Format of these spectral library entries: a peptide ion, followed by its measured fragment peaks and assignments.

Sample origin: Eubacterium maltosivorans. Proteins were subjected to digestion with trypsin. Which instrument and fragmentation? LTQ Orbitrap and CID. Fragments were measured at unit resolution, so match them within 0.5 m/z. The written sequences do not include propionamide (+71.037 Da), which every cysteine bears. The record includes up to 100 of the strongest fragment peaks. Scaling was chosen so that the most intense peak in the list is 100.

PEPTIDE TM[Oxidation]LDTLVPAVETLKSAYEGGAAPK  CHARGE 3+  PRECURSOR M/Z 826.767
249.1 [2] "b2+"
362.1 [4] "b3+"
444.4 [3]
477.3 [3] "b4+"
529.2 [3]
560.3 [2] "b5-H2O+"
626.9 [2]
628.6 [2]
673.1 [5]
676.6 [2]
683.5 [6]
689.3 [2]
691.4 [4] "b6+"
696.5 [4]
739.4 [3]
741.4 [2]
746.5 [2]
761.1 [3] "y15++"
764.4 [4]
767.5 [2]
772.2 [7]
782.7 [5]
783.6 [8]
790.4 [11] "b7+"
791.5 [2] "b7+ isotope"
792.4 [7] "y8+"
793.4 [5]
794.1 [6]
796.7 [3] "y16++"
797.7 [4]
799.7 [7]
800.6 [2]
801.9 [11]
802.7 [5]
804.1 [2]
805.4 [3]
806.1 [3]
808.5 [7] "b15++"
809.7 [5]
810.4 [7]
811.4 [6]
814.0 [5]
814.8 [3]
815.5 [4]
817.7 [5]
828.8 [41]
844.5 [5]
845.1 [50] "y17++"
846.2 [5]
846.9 [5]
852.0 [2]
852.9 [3]
854.0 [2]
867.3 [2]
873.7 [8]
894.5 [29] "y18++"
895.1 [16]
910.7 [3]
911.7 [4]
916.4 [14] "b17-H2O++"
944.5 [5]
948.4 [2]
950.3 [31] "y10+"
951.1 [20]
954.4 [2]
959.3 [2]
970.6 [2]
971.5 [3]
972.2 [3]
974.2 [3]
976.8 [3]
978.0 [3]
982.1 [4]
987.8 [10]
988.6 [5]
1001.8 [43] "y20++"
1002.8 [3]
1006.1 [3]
1007.6 [2]
1014.1 [3]
1020.3 [11]
1025.8 [36]
1026.6 [100]
1027.4 [5]
1038.0 [2]
1044.4 [2]
1050.1 [12] "y21-H2O++"
1056.7 [3]
1057.5 [5] "b10+"
1058.6 [4] "b10+ isotope"
1059.4 [45] "y21++"
1073.7 [3]
1097.9 [2]
1105.4 [4]
1106.8 [26] "y22-H2O++"
1115.6 [62] "y22++"
1116.3 [23]
1118.3 [4] "b22++"
1445.7 [2]
1688.8 [3] "y17+"
How sure: 0.99